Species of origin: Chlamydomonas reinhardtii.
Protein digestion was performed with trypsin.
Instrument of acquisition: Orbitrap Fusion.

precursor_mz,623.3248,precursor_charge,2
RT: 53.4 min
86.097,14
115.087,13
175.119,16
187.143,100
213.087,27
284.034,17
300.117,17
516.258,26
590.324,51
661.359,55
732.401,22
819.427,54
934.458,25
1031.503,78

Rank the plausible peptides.
TLPDSAASGAISR
Match probability: 99%

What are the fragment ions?
175.119 [y1]; 590.324 [y6]; 661.359 [y7]; 732.401 [y8]; 819.427 [y9]; 934.458 [y10]; 1031.503 [y11]; 516.258 [y11(2+)]; 187.143 [a2]; 213.087 [internal-PD]; 300.117 [internal-PDS]; 86.097 [immonium L/I]

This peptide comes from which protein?
PPM-type phosphatase domain-containing protein (CHLRE_03g201400v5, A0A2K3DZC7), residues 269 to 281.

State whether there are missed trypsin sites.
No, none.